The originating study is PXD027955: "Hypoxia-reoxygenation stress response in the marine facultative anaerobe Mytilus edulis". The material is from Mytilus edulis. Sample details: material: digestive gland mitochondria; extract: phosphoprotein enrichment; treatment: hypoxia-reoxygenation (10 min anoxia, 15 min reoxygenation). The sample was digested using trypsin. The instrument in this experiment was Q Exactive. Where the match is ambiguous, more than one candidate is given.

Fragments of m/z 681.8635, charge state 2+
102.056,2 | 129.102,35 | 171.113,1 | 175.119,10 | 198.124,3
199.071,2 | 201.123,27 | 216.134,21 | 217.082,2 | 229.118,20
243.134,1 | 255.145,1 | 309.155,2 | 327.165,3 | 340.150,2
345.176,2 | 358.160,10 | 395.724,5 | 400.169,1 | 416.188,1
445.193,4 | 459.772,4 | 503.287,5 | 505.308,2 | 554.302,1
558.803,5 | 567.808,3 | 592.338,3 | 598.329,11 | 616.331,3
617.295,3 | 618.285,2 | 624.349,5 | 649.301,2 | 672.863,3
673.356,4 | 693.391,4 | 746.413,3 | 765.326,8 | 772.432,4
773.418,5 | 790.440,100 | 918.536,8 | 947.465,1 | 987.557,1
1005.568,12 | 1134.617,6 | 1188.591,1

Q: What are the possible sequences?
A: DLESKPTSTTKR, 99%

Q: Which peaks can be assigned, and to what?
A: 175.119 y1 +R, 505.308 y4 +TTK, 592.338 y5 +S, 693.391 y6 +T, 790.440 y7 +P, 395.724 y7^2, 918.536 y8 +K, 459.772 y8^2, 1005.568 y9 +S, 503.287 y9^2, 1134.617 y10 +E, 567.808 y10^2, 624.349 y11^2 +L, 229.118 b2 +DL, 358.160 b3 +E, 445.193 b4 +S, 772.432 y7-18, 773.418 y7-17, 987.557 y9-18, 558.803 y10-18^2, 340.150 b3-18, 201.123 a2, 672.863 precursor-18^2, 673.356 precursor-17^2, 198.124 SK-18 internal, 199.071 ES-18 internal, 216.134 SK internal, 217.082 ES internal, 243.134 LE internal, 327.165 ESK-18 internal, 345.176 ESK internal, 616.331 PTSTTK internal, 102.056 Imm-E

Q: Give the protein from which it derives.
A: Microtubule-associated protein futsch,Electromotor neuron-associated protein 2 (MEDL_48354, A0A8S3TQ29), residues 482 to 493.